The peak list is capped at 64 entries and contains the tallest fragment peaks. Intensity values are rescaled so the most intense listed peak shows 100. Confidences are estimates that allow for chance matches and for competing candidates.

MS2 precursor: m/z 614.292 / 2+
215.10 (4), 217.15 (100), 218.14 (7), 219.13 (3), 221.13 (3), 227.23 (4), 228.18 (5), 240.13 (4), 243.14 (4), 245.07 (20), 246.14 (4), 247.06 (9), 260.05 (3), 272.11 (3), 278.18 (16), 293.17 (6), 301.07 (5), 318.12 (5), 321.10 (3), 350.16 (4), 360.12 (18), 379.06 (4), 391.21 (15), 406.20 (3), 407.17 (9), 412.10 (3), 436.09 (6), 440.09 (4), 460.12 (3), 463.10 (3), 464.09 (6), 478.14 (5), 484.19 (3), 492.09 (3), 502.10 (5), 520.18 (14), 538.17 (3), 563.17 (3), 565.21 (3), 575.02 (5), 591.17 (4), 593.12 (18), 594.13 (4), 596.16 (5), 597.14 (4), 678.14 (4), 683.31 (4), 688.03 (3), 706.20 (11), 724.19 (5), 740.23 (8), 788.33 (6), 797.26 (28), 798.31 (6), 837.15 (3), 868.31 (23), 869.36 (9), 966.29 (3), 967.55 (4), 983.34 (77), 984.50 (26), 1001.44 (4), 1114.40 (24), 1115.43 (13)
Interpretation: IMDAGGYEIMK
Confidence: 99%
Could also be: none
Share of listed intensity explained: 67%
Bond coverage: 9 of 10
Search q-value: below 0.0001
Neutral mass: 1226.569 Da
Identified fragments: 217.15 (a2), 245.07 (b2), 260.05 (y2-18), 278.18 (y2), 360.12 (b3), 391.21 (y3), 460.12 (a5), 502.10 (y4-18), 520.18 (y4), 683.31 (y5), 740.23 (y6), 797.26 (y7), 798.31 (y7 isotope), 868.31 (y8), 869.36 (y8 isotope), 966.29 (y9-17), 983.34 (y9), 984.50 (y9 isotope), 1114.40 (y10), 1115.43 (y10 isotope)

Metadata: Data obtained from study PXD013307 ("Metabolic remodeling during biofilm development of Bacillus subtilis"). Species sampled: Bacillus subtilis subsp. subtilis NCIB 3610 = ATCC 6051 = DSM 10. Recorded for this sample: strain: NCIB 3610; material: pellicle biofilm cells; time: 28 h. Protease for the digest: trypsin. The data were collected using HCD fragmentation. Low-resolution MS/MS; allow 0.5 m/z on fragment masses.